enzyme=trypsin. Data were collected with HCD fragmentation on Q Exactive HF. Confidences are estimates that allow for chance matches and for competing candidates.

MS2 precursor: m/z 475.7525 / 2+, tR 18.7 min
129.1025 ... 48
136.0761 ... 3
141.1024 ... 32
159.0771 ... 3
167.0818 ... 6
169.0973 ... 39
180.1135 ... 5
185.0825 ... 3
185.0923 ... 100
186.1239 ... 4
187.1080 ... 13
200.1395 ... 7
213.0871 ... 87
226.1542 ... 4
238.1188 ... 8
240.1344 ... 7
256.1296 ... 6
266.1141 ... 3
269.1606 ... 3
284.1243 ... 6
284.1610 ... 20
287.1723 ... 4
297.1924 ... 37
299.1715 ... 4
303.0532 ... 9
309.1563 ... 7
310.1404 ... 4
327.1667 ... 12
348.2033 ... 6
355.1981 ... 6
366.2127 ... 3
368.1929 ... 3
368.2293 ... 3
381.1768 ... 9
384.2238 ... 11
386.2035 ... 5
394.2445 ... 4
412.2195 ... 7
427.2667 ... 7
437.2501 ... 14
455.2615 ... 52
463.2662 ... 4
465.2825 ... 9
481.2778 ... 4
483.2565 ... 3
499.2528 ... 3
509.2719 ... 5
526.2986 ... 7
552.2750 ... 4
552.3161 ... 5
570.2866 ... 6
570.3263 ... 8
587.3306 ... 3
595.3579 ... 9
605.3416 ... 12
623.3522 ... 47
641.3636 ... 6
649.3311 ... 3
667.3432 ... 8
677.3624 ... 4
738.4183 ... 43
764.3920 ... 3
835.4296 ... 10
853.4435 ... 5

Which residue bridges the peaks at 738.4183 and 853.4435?
The match is aspartate (D): gap 115.0252, residue mass 115.0269.

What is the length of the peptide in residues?
Its length is 10 residues.

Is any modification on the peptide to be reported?
Modifications to report: none.

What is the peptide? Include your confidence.
PDPAKSAPAP, 99%

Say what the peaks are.
187.11 (y2); 284.16 (y3); 355.20 (y4); 570.33 (y6); 641.36 (y7); 738.42 (y8); 853.44 (y9); 213.09 (b2); 310.14 (b3); 381.18 (b4); 509.27 (b5); 667.34 (b7); 764.39 (b8); 835.43 (b9); 169.10 (y2-18); 552.32 (y6-18); 623.35 (y7-18); 649.33 (b7-18); 185.09 (a2); 481.28 (a5); 159.08 (internal SA); 200.14 (internal AK); 238.12 (internal SAP-18); 240.13 (internal APA); 256.13 (internal SAP); 269.16 (internal AKS-18); 284.12 (internal DPA); 287.17 (internal AKS); 297.19 (internal PAK); 327.17 (internal SAPA); 384.22 (internal PAKS); 412.22 (internal DPAK); 455.26 (internal PAKSA)

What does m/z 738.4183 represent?
m/z 738.4183 is due to y8, that is, the last 8 residues (PAKSAPAP), charge 1+.